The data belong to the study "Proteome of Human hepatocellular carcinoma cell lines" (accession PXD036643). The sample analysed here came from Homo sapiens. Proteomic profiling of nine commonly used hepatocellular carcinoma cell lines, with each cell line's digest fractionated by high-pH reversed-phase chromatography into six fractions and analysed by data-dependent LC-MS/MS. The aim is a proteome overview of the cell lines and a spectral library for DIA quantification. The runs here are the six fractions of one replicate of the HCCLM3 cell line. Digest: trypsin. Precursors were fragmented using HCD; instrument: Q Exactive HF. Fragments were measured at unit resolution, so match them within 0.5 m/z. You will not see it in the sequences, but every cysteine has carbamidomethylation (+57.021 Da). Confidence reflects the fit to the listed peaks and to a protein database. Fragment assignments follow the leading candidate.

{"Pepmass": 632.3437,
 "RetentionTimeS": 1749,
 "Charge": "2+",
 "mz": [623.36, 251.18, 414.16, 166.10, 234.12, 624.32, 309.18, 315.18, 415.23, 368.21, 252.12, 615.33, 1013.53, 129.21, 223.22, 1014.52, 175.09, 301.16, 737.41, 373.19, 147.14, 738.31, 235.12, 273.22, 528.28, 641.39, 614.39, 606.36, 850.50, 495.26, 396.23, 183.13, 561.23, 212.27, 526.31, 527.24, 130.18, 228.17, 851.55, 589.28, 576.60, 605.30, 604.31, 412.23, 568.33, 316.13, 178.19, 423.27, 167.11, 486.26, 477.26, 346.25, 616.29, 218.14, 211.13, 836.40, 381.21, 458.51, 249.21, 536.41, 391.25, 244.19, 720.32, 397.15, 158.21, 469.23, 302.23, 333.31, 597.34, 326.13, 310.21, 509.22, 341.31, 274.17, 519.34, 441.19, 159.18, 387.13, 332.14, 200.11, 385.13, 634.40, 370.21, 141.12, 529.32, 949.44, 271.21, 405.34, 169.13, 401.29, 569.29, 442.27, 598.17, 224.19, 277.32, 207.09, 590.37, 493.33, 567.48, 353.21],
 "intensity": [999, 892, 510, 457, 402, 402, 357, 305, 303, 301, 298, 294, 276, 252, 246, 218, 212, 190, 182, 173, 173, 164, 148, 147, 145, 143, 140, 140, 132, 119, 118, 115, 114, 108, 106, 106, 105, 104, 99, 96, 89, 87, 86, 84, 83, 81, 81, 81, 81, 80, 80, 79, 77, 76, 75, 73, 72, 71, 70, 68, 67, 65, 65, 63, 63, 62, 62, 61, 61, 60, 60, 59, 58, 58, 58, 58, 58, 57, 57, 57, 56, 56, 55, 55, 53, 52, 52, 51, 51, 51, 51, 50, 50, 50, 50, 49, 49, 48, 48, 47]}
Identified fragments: 147.14 [y1], 200.11 [y2-H2O], 218.14 [y2], 223.22 [a2], 251.18 [b2], 315.18 [y3], 396.23 [b3-H2O], 412.23 [y4-NH3], 414.16 [b3], 526.31 [y5], 606.36 [y6-NH3], 641.39 [b5], 737.41 [y7], 850.50 [y8], 949.44 [b8], 1013.53 [y9], 1014.52 [y9+i]
Assignment: IHYINPPNPAK (prob. 0.99)
Modifications: none; Theoretical neutral mass: 1262.6772 Da; Error: -3.4 ppm; Explained intensity: 27%; Cleavages seen: 8 of 10; Taxon: Homo sapiens; Order not shown by the fragments: I1-H2, P7-N8